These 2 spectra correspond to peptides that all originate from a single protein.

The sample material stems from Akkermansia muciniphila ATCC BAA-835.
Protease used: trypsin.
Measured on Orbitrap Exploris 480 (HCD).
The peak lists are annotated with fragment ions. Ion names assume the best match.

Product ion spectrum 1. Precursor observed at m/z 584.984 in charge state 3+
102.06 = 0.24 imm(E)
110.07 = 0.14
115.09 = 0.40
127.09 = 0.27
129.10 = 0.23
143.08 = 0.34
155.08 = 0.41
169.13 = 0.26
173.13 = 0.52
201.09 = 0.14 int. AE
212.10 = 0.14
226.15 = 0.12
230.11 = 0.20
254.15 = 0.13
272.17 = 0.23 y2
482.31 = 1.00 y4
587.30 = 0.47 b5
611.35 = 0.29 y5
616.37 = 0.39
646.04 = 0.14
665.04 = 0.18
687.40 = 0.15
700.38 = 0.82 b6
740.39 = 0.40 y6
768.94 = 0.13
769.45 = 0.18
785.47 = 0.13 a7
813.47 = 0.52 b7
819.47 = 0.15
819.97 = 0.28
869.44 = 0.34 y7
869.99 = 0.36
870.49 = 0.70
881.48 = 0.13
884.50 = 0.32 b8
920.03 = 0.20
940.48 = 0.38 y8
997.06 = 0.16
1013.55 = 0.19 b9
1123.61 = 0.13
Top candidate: VRAMEILAEEEPLPR - secure
Likely also present: AASIGPVTTATLKELGHAPSITAK, 4+, precursor 584.33. Ions: b2 143.08, b3 230.11, y6 616.37, y7 687.40, y9 881.48, y11 1123.61

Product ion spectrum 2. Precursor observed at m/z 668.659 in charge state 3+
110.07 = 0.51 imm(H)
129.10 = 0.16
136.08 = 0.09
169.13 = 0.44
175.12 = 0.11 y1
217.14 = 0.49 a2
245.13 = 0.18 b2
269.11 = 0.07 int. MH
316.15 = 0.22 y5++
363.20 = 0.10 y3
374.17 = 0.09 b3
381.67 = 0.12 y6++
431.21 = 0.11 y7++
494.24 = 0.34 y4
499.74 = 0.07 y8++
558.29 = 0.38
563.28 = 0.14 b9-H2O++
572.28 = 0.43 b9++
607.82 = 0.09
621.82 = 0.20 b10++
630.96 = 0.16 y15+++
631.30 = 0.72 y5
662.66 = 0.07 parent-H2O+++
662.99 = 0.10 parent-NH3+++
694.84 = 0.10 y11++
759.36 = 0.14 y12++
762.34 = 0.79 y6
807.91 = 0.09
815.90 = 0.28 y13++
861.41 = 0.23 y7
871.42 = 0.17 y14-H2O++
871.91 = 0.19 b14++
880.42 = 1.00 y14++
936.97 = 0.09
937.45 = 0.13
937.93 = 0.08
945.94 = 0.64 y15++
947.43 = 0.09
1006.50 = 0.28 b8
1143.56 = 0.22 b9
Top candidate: LMEIERFSHVMHMTSR - secure

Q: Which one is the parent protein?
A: Anthranilate synthase (Amuc_1531, B2ULG5).

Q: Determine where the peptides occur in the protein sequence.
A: LMEIERFSHVMHMTSR (328-343), VRAMEILAEEEPLPR (373-387).

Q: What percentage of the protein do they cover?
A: That is 31 of 463 residues, so 7%.